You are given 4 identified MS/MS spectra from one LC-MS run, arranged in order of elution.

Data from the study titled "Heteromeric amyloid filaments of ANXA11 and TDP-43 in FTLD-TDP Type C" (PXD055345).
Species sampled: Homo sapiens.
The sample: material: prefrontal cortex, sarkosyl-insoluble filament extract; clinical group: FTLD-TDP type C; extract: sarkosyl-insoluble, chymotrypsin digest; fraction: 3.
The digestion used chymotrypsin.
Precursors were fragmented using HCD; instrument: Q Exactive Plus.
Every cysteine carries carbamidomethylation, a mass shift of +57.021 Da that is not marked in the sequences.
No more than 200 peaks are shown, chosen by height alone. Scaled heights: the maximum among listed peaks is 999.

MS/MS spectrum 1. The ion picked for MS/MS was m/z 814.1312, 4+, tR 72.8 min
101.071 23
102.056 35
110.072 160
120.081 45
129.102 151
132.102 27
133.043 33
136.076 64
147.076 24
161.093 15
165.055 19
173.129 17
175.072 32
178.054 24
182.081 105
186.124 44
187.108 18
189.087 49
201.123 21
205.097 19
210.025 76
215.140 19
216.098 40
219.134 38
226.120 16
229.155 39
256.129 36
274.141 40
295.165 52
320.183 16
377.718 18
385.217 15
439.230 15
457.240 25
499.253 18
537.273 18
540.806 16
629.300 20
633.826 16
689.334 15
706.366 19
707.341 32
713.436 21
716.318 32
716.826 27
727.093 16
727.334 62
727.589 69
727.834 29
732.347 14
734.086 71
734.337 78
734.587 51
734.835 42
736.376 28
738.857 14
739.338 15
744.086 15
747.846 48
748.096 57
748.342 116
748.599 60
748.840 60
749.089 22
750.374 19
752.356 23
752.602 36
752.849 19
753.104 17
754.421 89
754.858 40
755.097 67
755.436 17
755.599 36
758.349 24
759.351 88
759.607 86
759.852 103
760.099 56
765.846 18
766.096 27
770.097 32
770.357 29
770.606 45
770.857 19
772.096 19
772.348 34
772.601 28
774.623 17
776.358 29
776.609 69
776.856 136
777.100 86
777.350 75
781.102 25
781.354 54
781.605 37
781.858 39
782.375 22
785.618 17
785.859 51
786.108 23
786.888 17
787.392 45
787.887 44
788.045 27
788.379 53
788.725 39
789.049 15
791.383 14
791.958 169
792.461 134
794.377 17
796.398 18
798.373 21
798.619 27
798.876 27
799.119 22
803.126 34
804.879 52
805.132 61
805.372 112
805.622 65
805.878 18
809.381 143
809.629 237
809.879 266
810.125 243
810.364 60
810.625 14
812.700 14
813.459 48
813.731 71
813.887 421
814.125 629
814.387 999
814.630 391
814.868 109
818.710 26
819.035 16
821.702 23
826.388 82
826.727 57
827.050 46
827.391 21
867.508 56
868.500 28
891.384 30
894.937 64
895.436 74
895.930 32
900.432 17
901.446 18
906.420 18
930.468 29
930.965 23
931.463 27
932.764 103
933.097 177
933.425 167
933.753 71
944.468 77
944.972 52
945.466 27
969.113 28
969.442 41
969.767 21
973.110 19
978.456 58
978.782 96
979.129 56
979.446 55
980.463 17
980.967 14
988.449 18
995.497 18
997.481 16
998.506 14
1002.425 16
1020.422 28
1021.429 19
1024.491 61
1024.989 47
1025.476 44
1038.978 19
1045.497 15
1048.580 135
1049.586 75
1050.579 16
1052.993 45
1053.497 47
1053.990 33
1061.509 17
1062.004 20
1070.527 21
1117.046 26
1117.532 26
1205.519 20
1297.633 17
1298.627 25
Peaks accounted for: [(132.102, "y(1)"), (219.134, "y(2)"), (320.183, "y(3)"), (457.240, "y(4)"), (776.358, "y(7)"), (891.384, "y(8)"), (1020.422, "y(9)"), (175.072, "b(2)"), (274.141, "b(3)"), (787.392, "b(14)++"), (894.937, "b(16)++"), (944.468, "b(17)++"), (1024.491, "b(18)++"), (1052.993, "b(19)++"), (1117.046, "b(20)++"), (788.045, "b(21)+++"), (826.388, "b(22)+++"), (932.764, "b(25)+++"), (978.456, "b(26)+++"), (201.123, "y(2)-H2O"), (439.230, "y(4)-H2O"), (758.349, "y(7)-H2O"), (1002.425, "y(9)-H2O"), (256.129, "b(3)-H2O"), (147.076, "a(2)"), (809.381, "parent-H2O++++"), (809.629, "parent-NH3++++"), (813.887, "parent++++"), (101.071, "Q immonium"), (102.056, "E immonium"), (110.072, "H immonium"), (120.081, "F immonium"), (133.043, "C(cam) immonium"), (759.351, "y(7)-H2O isotope"), (787.887, "b(14)++ isotope"), (788.379, "b(21)+++ isotope"), (809.879, "parent-NH3++++ isotope"), (810.125, "parent-NH3++++ 2nd isotope"), (826.727, "b(22)+++ isotope"), (895.436, "b(16)++ isotope"), (895.930, "b(16)++ 2nd isotope"), (933.097, "b(25)+++ isotope"), (933.425, "b(25)+++ 2nd isotope"), (933.753, "b(25)+++ 3rd isotope"), (944.972, "b(17)++ isotope"), (945.466, "b(17)++ 2nd isotope"), (978.782, "b(26)+++ isotope"), (1021.429, "y(9) isotope"), (1024.989, "b(18)++ isotope"), (1053.497, "b(19)++ isotope"), (1053.990, "b(19)++ 2nd isotope")]
Interpretation: SSVINAIDSRRMQDTNVCGKEDFGDHTSL at M+1 [firm, 99%]
Theoretical neutral mass: 3251.4935 Da; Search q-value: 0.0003

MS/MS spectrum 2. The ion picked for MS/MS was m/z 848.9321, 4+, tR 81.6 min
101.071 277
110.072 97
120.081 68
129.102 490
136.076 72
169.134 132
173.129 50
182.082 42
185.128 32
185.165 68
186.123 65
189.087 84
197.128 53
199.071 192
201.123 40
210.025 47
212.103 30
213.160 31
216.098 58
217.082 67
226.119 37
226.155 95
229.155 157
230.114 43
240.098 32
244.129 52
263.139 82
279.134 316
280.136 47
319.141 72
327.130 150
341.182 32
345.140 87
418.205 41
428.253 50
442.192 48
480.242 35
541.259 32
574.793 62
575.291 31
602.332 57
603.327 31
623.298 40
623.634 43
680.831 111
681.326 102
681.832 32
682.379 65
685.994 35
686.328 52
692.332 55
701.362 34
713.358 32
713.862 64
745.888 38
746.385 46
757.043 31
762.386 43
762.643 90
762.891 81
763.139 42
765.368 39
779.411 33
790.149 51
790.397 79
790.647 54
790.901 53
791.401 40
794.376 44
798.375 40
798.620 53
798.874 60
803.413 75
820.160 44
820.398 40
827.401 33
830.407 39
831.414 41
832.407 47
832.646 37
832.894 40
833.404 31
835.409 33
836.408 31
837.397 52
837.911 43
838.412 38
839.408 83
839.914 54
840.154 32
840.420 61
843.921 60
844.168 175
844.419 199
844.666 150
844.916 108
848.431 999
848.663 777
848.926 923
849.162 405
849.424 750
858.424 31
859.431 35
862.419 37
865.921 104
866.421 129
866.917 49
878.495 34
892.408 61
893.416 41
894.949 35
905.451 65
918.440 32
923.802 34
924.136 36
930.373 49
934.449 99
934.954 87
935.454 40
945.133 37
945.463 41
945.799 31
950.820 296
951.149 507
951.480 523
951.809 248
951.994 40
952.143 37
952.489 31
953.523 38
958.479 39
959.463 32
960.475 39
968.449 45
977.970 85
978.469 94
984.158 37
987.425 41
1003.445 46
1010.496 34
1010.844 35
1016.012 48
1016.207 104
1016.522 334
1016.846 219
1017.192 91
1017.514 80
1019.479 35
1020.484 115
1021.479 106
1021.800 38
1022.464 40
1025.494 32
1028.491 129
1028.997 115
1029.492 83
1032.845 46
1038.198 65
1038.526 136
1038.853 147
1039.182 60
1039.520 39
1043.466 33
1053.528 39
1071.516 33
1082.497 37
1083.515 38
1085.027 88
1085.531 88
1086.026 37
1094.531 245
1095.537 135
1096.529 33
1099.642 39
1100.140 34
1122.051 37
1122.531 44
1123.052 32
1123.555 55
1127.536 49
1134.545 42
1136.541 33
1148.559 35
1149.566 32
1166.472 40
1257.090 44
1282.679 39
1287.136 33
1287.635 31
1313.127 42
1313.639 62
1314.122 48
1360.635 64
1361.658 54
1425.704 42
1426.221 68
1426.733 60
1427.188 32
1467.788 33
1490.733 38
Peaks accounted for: [(182.082, "y(1)"), (279.134, "y(2)"), (692.332, "y(5)"), (905.451, "y(7)"), (1020.484, "y(8)"), (1148.559, "y(9)"), (574.793, "y(9)++"), (1360.635, "y(11)"), (680.831, "y(11)++"), (837.397, "y(14)++"), (865.921, "y(15)++"), (934.449, "y(16)++"), (623.298, "y(16)+++"), (977.970, "y(17)++"), (1028.491, "y(18)++"), (685.994, "y(18)+++"), (1085.027, "y(19)++"), (1134.545, "y(20)++"), (1313.127, "y(23)++"), (1425.704, "y(25)++"), (950.820, "y(25)+++"), (1016.207, "y(27)+++"), (217.082, "b(2)"), (345.140, "b(3)"), (442.192, "b(4)"), (541.259, "b(5)"), (1123.555, "b(10)"), (762.386, "b(14)++"), (859.431, "b(16)++"), (894.949, "b(17)++"), (1016.012, "b(19)++"), (1122.051, "b(21)++"), (1038.198, "b(28)+++"), (1003.445, "y(8)-NH3"), (1019.479, "y(18)-H2O++"), (199.071, "b(2)-H2O"), (327.130, "b(3)-H2O"), (189.087, "a(2)"), (843.921, "parent-H2O++++"), (844.168, "parent-NH3++++"), (848.431, "parent++++"), (341.182, "internal PDK"), (682.379, "internal PKLDEV"), (101.071, "Q immonium"), (110.072, "H immonium"), (136.076, "Y immonium"), (280.136, "y(2) isotope"), (575.291, "y(9)++ isotope"), (623.634, "y(16)+++ isotope"), (681.326, "y(11)++ isotope"), (681.832, "y(11)++ 2nd isotope"), (686.328, "y(18)+++ isotope"), (762.891, "b(14)++ isotope"), (844.419, "parent-NH3++++ isotope"), (844.666, "parent-NH3++++ 2nd isotope"), (844.916, "parent-NH3++++ 3rd isotope"), (866.421, "y(15)++ isotope"), (866.917, "y(15)++ 2nd isotope"), (934.954, "y(16)++ isotope"), (935.454, "y(16)++ 2nd isotope"), (951.149, "y(25)+++ isotope"), (951.480, "y(25)+++ 2nd isotope"), (951.809, "y(25)+++ 3rd isotope"), (978.469, "y(17)++ isotope"), (1016.522, "b(19)++ isotope"), (1021.479, "y(8) isotope"), (1028.997, "y(18)++ isotope"), (1029.492, "y(18)++ 2nd isotope"), (1038.526, "b(28)+++ isotope"), (1038.853, "b(28)+++ 2nd isotope"), (1039.182, "b(28)+++ 3rd isotope"), (1085.531, "y(19)++ isotope"), (1086.026, "y(19)++ 2nd isotope"), (1149.566, "y(9) isotope"), (1313.639, "y(23)++ isotope")]
Interpretation: DTQPVPKLDEVITSHGAIEPDKDNVRQEPY at M+2 [good, 90%]
Theoretical neutral mass: 3389.6739 Da; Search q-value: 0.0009

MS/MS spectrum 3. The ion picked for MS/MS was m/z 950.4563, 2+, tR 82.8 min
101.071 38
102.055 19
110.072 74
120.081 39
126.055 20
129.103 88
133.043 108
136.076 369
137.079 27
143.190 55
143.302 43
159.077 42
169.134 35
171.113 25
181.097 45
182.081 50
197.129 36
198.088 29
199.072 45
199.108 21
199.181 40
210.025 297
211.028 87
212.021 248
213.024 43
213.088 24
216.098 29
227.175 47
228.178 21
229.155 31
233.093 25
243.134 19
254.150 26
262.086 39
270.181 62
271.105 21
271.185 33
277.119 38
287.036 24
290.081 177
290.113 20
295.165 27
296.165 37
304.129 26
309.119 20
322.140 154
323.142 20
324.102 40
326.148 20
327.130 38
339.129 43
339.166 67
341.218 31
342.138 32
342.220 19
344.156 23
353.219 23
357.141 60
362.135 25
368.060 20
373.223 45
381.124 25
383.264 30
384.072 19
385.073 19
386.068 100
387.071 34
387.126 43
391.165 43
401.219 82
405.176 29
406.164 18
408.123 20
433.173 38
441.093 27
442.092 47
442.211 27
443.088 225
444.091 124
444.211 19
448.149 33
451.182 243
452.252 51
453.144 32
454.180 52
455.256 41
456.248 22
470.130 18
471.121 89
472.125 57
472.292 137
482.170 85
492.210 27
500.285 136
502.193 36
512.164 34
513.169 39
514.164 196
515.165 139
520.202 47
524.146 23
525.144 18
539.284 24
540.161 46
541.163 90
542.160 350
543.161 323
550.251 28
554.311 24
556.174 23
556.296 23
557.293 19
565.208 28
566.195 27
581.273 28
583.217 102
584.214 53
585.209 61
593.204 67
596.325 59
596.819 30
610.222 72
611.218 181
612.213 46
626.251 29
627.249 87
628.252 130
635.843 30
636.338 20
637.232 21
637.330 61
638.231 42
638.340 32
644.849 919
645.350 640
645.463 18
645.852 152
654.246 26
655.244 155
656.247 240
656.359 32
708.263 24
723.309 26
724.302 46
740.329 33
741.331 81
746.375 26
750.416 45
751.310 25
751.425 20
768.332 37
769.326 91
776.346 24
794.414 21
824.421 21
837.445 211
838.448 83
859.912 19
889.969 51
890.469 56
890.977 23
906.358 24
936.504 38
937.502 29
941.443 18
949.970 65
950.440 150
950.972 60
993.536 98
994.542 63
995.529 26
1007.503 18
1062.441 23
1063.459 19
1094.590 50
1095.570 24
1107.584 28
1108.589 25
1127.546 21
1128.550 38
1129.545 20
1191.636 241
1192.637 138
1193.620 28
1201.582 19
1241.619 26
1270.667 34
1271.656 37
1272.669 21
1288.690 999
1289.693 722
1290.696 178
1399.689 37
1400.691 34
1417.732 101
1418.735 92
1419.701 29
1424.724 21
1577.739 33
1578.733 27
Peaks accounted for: [(182.081, "y(1)"), (295.165, "y(2)"), (637.330, "y(5)"), (750.416, "y(6)"), (837.445, "y(7)"), (993.536, "y(9)"), (1094.590, "y(10)"), (1191.636, "y(11)"), (596.325, "y(11)++"), (1288.690, "y(12)"), (644.849, "y(12)++"), (1417.732, "y(13)"), (159.077, "b(2)"), (322.140, "b(3)"), (482.170, "b(4)"), (611.218, "b(5)"), (708.263, "b(6)"), (906.358, "b(8)"), (539.284, "y(10)-NH3++"), (1271.656, "y(12)-NH3"), (635.843, "y(12)-H2O++"), (304.129, "b(3)-H2O"), (593.204, "b(5)-H2O"), (583.217, "a(5)"), (941.443, "parent-NH3++"), (171.113, "internal GL"), (181.097, "internal PT-H2O"), (199.108, "internal PT"), (262.086, "internal CE-CO"), (290.081, "internal CE"), (324.102, "internal YC"), (381.124, "internal GYC"), (452.252, "internal PPTGV"), (453.144, "internal YCE"), (102.055, "E immonium"), (133.043, "C(cam) immonium"), (136.076, "Y immonium"), (137.079, "Y immonium isotope"), (323.142, "b(3) isotope"), (636.338, "y(12)-H2O++ isotope"), (645.350, "y(12)++ isotope"), (645.852, "y(12)++ 2nd isotope"), (751.425, "y(6) isotope"), (838.448, "y(7) isotope"), (994.542, "y(9) isotope"), (1192.637, "y(11) isotope"), (1272.669, "y(12)-NH3 isotope"), (1289.693, "y(12) isotope"), (1290.696, "y(12) 2nd isotope"), (1418.735, "y(13) isotope")]
Interpretation: TGYCEPPTGVSLREGLY at M+1 [firm, 99%]
Theoretical neutral mass: 1897.8880 Da; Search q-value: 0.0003

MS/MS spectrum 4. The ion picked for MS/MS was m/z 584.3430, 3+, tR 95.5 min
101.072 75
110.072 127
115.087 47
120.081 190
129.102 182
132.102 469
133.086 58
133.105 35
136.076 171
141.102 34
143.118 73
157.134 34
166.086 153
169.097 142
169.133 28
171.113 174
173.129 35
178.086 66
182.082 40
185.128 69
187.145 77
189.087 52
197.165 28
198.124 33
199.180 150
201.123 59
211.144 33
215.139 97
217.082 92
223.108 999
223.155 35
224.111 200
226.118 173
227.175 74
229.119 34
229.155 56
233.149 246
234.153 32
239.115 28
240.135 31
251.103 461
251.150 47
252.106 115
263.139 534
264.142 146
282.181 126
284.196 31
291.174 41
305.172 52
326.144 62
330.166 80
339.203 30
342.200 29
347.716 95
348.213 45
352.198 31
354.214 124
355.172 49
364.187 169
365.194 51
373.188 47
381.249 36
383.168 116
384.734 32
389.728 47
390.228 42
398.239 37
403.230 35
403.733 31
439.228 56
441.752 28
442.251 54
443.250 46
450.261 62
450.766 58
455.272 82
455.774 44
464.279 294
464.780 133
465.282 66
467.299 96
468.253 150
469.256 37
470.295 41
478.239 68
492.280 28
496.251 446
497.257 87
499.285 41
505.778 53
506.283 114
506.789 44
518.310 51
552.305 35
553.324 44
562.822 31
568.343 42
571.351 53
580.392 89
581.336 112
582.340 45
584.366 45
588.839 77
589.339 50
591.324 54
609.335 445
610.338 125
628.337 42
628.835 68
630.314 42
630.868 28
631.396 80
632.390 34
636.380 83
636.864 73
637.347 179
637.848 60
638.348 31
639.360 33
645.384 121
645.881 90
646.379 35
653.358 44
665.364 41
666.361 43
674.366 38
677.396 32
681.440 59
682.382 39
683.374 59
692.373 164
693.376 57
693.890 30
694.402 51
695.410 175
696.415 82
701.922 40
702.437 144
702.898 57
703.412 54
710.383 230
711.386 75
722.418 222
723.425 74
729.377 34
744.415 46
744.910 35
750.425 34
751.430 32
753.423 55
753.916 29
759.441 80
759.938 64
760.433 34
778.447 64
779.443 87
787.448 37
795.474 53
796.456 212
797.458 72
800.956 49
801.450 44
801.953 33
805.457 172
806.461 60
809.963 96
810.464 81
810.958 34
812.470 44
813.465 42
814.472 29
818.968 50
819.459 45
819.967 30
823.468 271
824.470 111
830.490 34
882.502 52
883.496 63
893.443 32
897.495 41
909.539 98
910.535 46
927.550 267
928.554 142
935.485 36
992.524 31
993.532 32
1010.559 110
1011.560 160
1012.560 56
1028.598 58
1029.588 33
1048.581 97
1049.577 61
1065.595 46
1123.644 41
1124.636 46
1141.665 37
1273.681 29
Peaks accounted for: [(132.102, "y(1)"), (233.149, "y(2)"), (702.437, "y(6)"), (927.550, "y(8)"), (464.279, "y(8)++"), (1028.598, "y(9)"), (818.968, "y(15)++"), (171.113, "b(2)"), (496.251, "b(5)"), (609.335, "b(6)"), (305.172, "b(6)++"), (722.418, "b(7)"), (823.468, "b(8)"), (1048.581, "b(10)"), (588.839, "b(11)++"), (645.384, "b(12)++"), (701.922, "b(13)++"), (759.441, "b(14)++"), (809.963, "b(15)++"), (215.139, "y(2)-H2O"), (330.166, "y(3)-H2O"), (443.250, "y(4)-H2O"), (909.539, "y(8)-H2O"), (455.272, "y(8)-H2O++"), (240.135, "b(3)-H2O"), (478.239, "b(5)-H2O"), (591.324, "b(6)-H2O"), (805.457, "b(8)-H2O"), (403.230, "b(8)-H2O++"), (636.380, "b(12)-H2O++"), (636.864, "b(12)-NH3++"), (800.956, "b(15)-H2O++"), (143.118, "a(2)"), (468.253, "a(5)"), (795.474, "a(8)"), (326.144, "internal STH"), (342.200, "internal LLD"), (352.198, "internal THI"), (354.214, "internal PQK"), (383.168, "internal GSTH"), (439.228, "internal STHI"), (465.282, "internal THIL"), (467.299, "internal PQKL"), (470.295, "internal KLLD"), (695.410, "internal PQKLLD"), (101.072, "Q immonium"), (110.072, "H immonium"), (133.105, "y(1) isotope"), (234.153, "y(2) isotope"), (403.733, "b(8)-H2O++ isotope"), (455.774, "y(8)-H2O++ isotope"), (464.780, "y(8)++ isotope"), (469.256, "a(5) isotope"), (497.257, "b(5) isotope"), (589.339, "b(11)++ isotope"), (610.338, "b(6) isotope"), (645.881, "b(12)++ isotope"), (646.379, "b(12)++ 2nd isotope"), (696.415, "internal PQKLLD isotope"), (723.425, "b(7) isotope"), (759.938, "b(14)++ isotope"), (760.433, "b(14)++ 2nd isotope"), (806.461, "b(8)-H2O isotope"), (810.464, "b(15)++ isotope"), (824.470, "b(8) isotope"), (910.535, "y(8)-H2O isotope"), (928.554, "y(8) isotope"), (1049.577, "b(10) isotope")]
Interpretation: IGSTHILTPQKLLDTL at M+1 [firm, 99%]
Theoretical neutral mass: 1749.0036 Da; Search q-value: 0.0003